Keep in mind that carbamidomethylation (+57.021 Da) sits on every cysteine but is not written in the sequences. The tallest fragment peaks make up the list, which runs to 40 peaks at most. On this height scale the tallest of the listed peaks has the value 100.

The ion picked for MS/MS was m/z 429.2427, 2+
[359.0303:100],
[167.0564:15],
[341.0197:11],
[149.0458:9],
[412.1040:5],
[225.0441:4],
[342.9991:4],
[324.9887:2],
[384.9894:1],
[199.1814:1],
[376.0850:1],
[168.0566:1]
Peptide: LIYYASK
Probability: 60%
Neutral mass: 856.471 Da
Peak annotations: 199.1814 (a2)

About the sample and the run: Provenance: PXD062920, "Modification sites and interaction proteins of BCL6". The sample under study is from Homo sapiens. Sample conditions: material: BCL6 immunocomplex gel band; extract: BCL6 immunoprecipitation, in-gel trypsin digest; treatment: bait: BCL6. Digestion: trypsin. Spectra were acquired by HCD fragmentation; the instrument was Orbitrap Fusion Lumos.